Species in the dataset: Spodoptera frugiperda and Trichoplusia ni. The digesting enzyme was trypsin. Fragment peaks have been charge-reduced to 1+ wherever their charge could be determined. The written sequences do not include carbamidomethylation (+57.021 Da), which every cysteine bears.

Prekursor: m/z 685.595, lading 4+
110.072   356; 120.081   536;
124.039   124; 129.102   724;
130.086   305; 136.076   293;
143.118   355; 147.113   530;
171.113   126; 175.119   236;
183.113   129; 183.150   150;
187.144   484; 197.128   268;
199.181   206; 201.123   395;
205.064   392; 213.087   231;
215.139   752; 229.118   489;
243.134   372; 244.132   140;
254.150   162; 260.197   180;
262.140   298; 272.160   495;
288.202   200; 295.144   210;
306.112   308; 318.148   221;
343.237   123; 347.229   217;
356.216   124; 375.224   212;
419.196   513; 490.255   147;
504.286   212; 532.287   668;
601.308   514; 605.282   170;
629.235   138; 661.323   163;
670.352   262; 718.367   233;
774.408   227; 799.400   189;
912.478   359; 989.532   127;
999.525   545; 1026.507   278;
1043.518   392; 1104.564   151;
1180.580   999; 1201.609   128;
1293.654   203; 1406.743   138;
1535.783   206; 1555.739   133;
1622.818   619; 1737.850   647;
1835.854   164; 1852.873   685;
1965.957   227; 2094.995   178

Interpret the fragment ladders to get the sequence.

Precursor (4+) at m/z 685.595: neutral mass 2738.351 Da.

From the C-terminus, the y series, with water plus one proton (19.018) as its origin:
y1 147.113: +128.095 = K
y2 260.197: +113.084 = L/I
y3 347.229: +87.032 = S
y(n) 670.352: +323.123 = a gap (could be H + W, in either order)
y(n) 799.400: +129.048 = E
y(n) 912.478: +113.078 = L/I
y(n) 1043.518: +131.040 = M
y(n) 1180.580: +137.062 = H
y(n) 1293.654: +113.074 = L/I
y(n) 1406.743: +113.089 = L/I
y(n) 1535.783: +129.040 = E
y(n) 1622.818: +87.035 = S
y(n) 1737.850: +115.032 = maybe D
y(n) 1852.873: +115.023 = D
y(n) 1965.957: +113.084 = L/I
y(n) 2094.995: +129.038 = E
Gap between the last y ion and the whole peptide (MH+): 644.36 = a gap that this step does not resolve

Reading the b ions from the N-terminus, with a proton (1.007) as the start:
b2 215.139: +214.132 = a gap (could be L/I + T, in either order)
b3 272.160: +57.021 = G
b4 419.196: +147.036 = M(+15.99)
b(n) 774.408: +355.212 = a gap that this step does not resolve

Between the cleavages of b 419.196 and y 2094.995, by the precursor mass: 226.17 = maybe L/I + L/I

That gives [214.132 Da]GM(ox)[226.17 Da]ELD[115.032 Da]SELLHMLE[323.123 Da]SLK; these steps do not settle the rest. I and L are not distinguished.

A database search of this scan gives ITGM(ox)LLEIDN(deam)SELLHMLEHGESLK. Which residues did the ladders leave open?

214.132 Da is IT, whose residues add up to 214.132.
226.17 Da is LL, whose residues add up to 226.168.
115.032 Da is N(deam), whose residues add up to 115.027.
323.123 Da is HGE, whose residues add up to 323.123.
Peptide mass: 2738.351 Da (calculated).

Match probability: 0.90
Marked peaks: 1180.58 y_10+ | 215.14 b_2+ | 129.10 y_1-H2O+ | 1852.87 y_16+ | 1737.85 y_15+ | 1622.82 y_14+ | 147.11 y_1+ | 419.20 b_4+ | 272.16 b_3+ | 229.12 internal ID | 187.14 a_2+ | 201.12 internal SL | 1043.52 y_9+ | 205.06 internal GM(ox) | 243.13 internal LE | 912.48 y_8+ | 110.07 imm H | 306.11 internal TGM(ox) | 130.09 y_1-NH3+ | 197.13 b_2-H2O+ | 670.35 y_6+ | 1965.96 y_17+ | 774.41 b_7+ | 318.15 internal GM(ox)L | 347.23 y_3+ | 1535.78 y_13+ | 1293.65 y_11+ | 799.40 y_7+ | 260.20 y_2+ | 2095.00 y_18+ | 1835.85 y_16-NH3+ | 254.15 b_3-H2O+ | 1406.74 y_12+ | 183.11 internal SL-H2O | 356.22 internal LLE